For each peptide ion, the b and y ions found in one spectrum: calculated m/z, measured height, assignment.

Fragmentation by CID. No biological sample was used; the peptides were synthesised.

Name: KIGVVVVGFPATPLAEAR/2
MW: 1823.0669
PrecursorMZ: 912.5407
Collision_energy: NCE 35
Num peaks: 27
375.199 2 y3
398.276 4 b4
446.236 2 y4
497.345 10 b5
498.816 2 b10++
559.320 1 y5
596.413 16 b6
656.373 12 y6
695.481 40 b7
725.445 2 b15++
752.503 12 b8
757.420 3 y7
828.457 3 y8
848.493 2 y17++
899.571 41 b9
925.510 88 y9
1067.661 3 b11
1072.579 25 y10
1129.600 100 y11
1168.709 6 b12
1228.668 47 y12
1327.737 31 y13
1426.805 18 y14
1449.883 2 b15
1578.925 4 b16
1582.895 3 y16
1649.963 1 b17

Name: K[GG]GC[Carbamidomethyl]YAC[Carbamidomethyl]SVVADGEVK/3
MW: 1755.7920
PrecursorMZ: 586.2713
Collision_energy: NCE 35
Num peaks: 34
246.181 3 y2
300.167 1 b2
347.652 7 b5++
359.193 8 y7++
375.224 2 y3
408.727 4 y8++
427.668 11 b6++
432.245 17 y4
452.243 5 y9++
460.197 2 b3
471.184 14 b7++
520.718 71 b8++
532.258 7 y10++
547.272 27 y5
567.777 12 y11++
570.252 39 b9++
605.771 11 b10++
618.309 50 y6
623.261 3 b4
649.308 2 y12++
663.284 15 b11++
691.795 3 b12++
694.298 13 b5
717.378 100 y7
729.324 5 y13++
756.316 8 b13++
757.834 12 y14++
805.851 18 b14++
816.446 8 y8
854.328 6 b6
903.478 8 y9
941.360 4 b7
1040.429 5 b8
1063.509 1 y10

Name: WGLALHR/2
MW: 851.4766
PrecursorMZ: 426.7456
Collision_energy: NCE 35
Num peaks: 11
175.119 31 y1
244.108 58 b2
305.195 23 y5++
312.178 42 y2
333.706 15 y6++
357.192 38 b3
496.299 100 y4
541.313 8 b5
609.383 46 y5
666.405 50 y6
678.372 27 b6

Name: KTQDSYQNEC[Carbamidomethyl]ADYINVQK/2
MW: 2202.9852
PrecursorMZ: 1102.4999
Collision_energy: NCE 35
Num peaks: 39
358.208 3 b3
374.240 10 y3
473.235 32 b4
488.283 38 y4
547.741 2 b9++
555.766 2 y9++
560.267 3 b5
601.367 18 y5
627.756 2 b10++
677.309 2 y11++
720.788 3 b12++
723.331 17 b6
764.430 90 y6
802.320 5 b13++
822.870 3 y13++
851.389 29 b7
866.386 5 y14++
879.457 32 y7
915.884 6 b15++
950.494 29 y8
965.432 28 b8
987.929 7 y16++
1029.447 20 b17++
1038.452 38 y17++
1094.475 85 b9
1110.525 22 y9
1239.567 34 y10
1254.505 13 b10
1325.543 14 b11
1353.610 41 y11
1440.570 100 b12
1481.669 19 y12
1603.633 18 b13
1644.732 17 y13
1716.717 53 b14
1731.764 66 y14
1830.760 16 b15
1846.791 10 y15
1929.828 24 b16

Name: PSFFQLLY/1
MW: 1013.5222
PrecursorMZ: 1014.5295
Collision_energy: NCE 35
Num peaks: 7
332.160 2 b3
479.229 5 b4
536.308 5 y4
607.287 20 b5
683.376 1 y5
720.372 56 b6
833.456 100 b7

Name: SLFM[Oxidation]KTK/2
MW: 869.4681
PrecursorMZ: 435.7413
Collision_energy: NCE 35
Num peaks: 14
147.113 5 y1
201.123 26 b2
248.160 7 y2
312.165 10 b5++
335.683 47 y5++
348.192 5 b3
362.689 2 b6++
376.255 6 y3
392.225 20 y6++
495.227 6 b4
523.291 19 y4
623.322 5 b5
670.359 100 y5
724.370 9 b6

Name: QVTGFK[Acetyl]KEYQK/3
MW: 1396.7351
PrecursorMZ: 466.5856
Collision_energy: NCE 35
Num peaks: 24
147.113 23 y1
228.134 4 b2
275.171 16 y2
284.142 4 y4++
329.182 3 b3
348.190 21 y5++
352.192 3 b6++
386.203 4 b4
416.240 4 b7++
438.235 86 y3
480.761 19 b8++
506.777 1 y7++
533.272 15 b5
535.287 4 y8++
562.293 22 b9++
567.277 100 y4
585.811 9 y9++
626.322 34 b10++
635.346 38 y10++
695.372 40 y5
703.377 50 b6
831.472 3 b7
960.515 4 b8
1123.578 6 b9

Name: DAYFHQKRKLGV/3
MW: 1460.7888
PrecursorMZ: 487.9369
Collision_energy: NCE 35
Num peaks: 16
187.071 6 b2
350.135 6 b3
350.745 3 y6++
414.774 9 y7++
416.287 2 y4
483.304 5 y8++
556.838 100 y9++
572.388 2 y5
587.809 1 b9++
634.262 1 b5
638.370 89 y10++
644.352 2 b10++
672.862 6 b11++
673.888 6 y11++
700.483 3 y6
828.541 2 y7

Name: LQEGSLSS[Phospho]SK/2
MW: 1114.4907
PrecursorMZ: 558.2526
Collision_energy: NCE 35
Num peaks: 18
234.145 7 y2
242.150 74 b2
371.193 26 b3
373.160 2 y7++
401.143 12 y3
428.214 2 b4
437.681 1 y8++
488.175 26 y4
501.711 24 y9++
515.246 8 b5
601.259 12 y5
628.330 11 b6
688.291 10 y6
715.362 7 b7
745.313 54 y7
874.355 100 y8
882.360 3 b8
969.392 2 b9

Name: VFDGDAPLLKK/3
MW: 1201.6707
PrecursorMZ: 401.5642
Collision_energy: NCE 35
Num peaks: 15
147.113 2 y1
247.144 15 b2
299.718 4 y5++
335.237 25 y6++
362.171 3 b3
388.292 4 y3
392.750 9 y7++
421.261 14 y8++
478.774 100 y9++
501.376 5 y4
528.790 1 b10++
534.219 5 b5
552.308 37 y10++
598.429 2 y5
669.466 2 y6

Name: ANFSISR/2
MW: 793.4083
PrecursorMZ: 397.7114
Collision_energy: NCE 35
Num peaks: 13
175.119 3 y1
186.087 43 b2
262.151 23 y2
305.171 10 y5++
333.156 30 b3
362.193 8 y6++
375.235 56 y3
420.188 8 b4
462.267 64 y4
533.272 4 b5
609.336 100 y5
620.304 1 b6
723.378 1 y6

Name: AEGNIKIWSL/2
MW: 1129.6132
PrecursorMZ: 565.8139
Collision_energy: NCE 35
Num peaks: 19
201.087 10 b2
219.134 20 y2
258.108 2 b3
372.151 5 b4
405.213 12 y3
456.751 7 b8++
465.774 3 y8++
485.235 33 b5
500.267 100 b9++
518.297 4 y4
530.295 4 y9++
613.330 5 b6
646.392 31 y5
726.414 19 b7
759.476 10 y6
873.519 2 y7
912.494 38 b8
930.541 27 y8
999.526 17 b9

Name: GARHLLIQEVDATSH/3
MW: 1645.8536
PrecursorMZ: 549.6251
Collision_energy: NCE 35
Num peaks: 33
156.077 2 y1
243.109 6 y2
268.159 7 b5++
285.167 4 b3
315.148 4 y6++
324.701 36 b6++
344.156 9 y3
379.669 1 y7++
381.243 72 b7++
415.194 19 y4
422.226 9 b4
443.699 14 y8++
445.272 100 b8++
500.241 34 y9++
509.793 96 b9++
530.221 58 y5
535.310 27 b5
559.327 25 b10++
613.325 5 y11++
616.841 33 b11++
629.289 52 y6
648.394 70 b6
652.359 15 b12++
681.854 6 y12++
702.883 13 b13++
746.399 24 b14++
758.332 73 y7
759.905 6 y13++
761.478 48 b7
886.390 29 y8
889.537 5 b8
999.474 11 y9
1018.579 2 b9